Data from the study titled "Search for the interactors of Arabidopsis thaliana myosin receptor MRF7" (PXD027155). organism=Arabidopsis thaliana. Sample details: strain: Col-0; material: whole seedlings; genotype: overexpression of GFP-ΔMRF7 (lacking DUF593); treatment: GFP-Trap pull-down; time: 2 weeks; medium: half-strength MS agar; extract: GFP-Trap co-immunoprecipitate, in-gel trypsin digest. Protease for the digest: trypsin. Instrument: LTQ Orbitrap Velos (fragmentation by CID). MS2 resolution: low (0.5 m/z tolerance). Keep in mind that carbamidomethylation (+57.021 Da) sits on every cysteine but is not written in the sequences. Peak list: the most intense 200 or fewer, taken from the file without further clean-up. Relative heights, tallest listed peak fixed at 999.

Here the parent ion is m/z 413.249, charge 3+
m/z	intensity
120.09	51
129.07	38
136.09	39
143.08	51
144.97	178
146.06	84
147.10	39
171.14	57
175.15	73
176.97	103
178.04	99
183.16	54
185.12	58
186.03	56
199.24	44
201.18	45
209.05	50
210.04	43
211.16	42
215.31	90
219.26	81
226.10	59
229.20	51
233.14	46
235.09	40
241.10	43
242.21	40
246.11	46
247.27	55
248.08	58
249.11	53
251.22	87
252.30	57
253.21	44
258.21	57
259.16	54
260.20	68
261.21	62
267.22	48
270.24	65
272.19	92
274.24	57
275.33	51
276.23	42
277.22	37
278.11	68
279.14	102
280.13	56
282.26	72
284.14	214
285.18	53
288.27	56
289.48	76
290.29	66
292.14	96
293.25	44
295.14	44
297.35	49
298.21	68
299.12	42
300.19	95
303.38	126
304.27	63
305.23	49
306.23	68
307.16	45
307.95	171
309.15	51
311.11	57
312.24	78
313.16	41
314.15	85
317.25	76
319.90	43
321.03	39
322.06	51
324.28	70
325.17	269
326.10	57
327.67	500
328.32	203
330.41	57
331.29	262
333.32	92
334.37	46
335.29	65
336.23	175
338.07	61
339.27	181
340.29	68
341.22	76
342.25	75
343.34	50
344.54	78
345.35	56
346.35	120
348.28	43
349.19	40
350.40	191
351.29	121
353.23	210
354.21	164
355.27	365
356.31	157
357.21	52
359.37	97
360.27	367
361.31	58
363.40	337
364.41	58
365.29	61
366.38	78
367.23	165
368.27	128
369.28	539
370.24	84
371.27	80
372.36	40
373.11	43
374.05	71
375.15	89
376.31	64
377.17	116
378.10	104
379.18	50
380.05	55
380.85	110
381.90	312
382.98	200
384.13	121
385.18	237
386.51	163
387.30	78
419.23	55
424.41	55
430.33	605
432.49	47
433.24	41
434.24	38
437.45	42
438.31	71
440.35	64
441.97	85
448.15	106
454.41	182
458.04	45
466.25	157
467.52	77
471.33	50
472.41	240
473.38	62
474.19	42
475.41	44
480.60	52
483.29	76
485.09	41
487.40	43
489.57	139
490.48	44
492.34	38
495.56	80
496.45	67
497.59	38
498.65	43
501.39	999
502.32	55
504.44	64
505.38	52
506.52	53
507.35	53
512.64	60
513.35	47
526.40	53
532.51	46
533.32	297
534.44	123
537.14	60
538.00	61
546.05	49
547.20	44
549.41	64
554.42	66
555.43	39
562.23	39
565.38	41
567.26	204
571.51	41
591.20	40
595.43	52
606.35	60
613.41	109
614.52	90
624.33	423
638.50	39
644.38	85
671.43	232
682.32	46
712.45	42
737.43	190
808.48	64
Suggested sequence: NHTITGLAVALK (99%)
Monoisotopic mass: 1236.7190 Da
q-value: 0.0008
Precursor neutral mass: 1236.725 Da
Residues whose order the peaks leave open: N1-T3, L11-K12
Matched peaks:
260.20 → y2
284.14 → b5++
307.95 → y6++
325.17 → a3
331.29 → y3
336.23 → y7++ or b3-NH3
353.23 → b3
360.27 → b7-H2O++
369.28 → b7++
430.33 → y4
454.41 → b9++
466.25 → b4
501.39 → y5
502.32 → y5 isotope
567.26 → b5
624.33 → b6
671.43 → y7
737.43 → b7
808.48 → b8